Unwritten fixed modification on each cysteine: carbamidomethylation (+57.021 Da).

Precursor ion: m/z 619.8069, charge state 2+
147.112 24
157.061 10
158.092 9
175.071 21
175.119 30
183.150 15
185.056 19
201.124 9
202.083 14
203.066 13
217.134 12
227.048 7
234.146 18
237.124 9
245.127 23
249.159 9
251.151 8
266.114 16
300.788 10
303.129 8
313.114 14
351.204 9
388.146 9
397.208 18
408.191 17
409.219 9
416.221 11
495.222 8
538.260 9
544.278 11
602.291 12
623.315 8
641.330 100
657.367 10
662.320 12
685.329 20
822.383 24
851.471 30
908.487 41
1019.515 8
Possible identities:
#1 DSQGPLPFYSK: high
Modified residues: none
Chemical formula: C57H83N13O18
Share of listed intensity explained: 61%
Bonds covered: 8 of 10
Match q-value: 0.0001
Source protein: Mitochondrial dicarboxylate carrier (Slc25a10, O89035)
Location: 91-101
Neutral mass: 1237.599 Da
Assignments:
y1: 147.112
a2: 175.071
b2-H2O: 185.056
b2: 203.066
int. PF-CO: 217.134
y2: 234.146
int. PF: 245.127
a3: 303.129
b3-H2O: 313.114
b4: 388.146
y3: 397.208
int. PFY: 408.191
int. PFYS: 495.222
y4: 544.278
y5-H2O: 623.315
y5: 641.330
y7: 851.471
y8: 908.487
y9-NH3: 1019.515

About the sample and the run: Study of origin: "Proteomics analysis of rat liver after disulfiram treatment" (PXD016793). Sample origin: Rattus norvegicus. Sample conditions: strain: Sprague-Dawley; material: liver; treatment: disulfiram; dose: 100 mg/kg body weight; medium: standard diet; time: 12 weeks. Protease: trypsin. Instrument used: Q Exactive. Fragmentation used: HCD.